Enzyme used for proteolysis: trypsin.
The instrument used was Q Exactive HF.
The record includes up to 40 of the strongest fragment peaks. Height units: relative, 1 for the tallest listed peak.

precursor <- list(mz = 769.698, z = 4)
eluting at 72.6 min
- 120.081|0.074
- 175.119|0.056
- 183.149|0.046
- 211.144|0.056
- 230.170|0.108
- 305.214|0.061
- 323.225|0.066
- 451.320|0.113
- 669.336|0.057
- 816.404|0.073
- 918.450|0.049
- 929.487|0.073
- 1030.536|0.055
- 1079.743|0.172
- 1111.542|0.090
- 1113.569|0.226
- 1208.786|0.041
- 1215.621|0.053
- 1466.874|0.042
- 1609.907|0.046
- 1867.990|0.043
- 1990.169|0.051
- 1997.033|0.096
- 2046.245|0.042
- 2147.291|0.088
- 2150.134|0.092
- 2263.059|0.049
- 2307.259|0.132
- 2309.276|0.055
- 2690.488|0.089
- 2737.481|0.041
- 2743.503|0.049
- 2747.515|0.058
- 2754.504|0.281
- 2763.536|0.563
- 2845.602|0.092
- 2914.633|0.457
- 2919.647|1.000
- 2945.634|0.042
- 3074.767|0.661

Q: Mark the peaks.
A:
y1	451.320
y4	1079.743
y5	1208.786
y7	1466.874
y9	2046.245
y10	2147.291
b3	669.336
b4	816.404
b5	929.487
b6	1030.536
b8	1609.907
b10	1867.990
b11	1997.033
Imm-F	120.081
cleaved tag	305.214

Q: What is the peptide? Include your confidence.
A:
1. (tmtpro)-GFC(cam)FITFK(tmtpro)EEEPVK(tmtpro)K(tmtpro)	0.99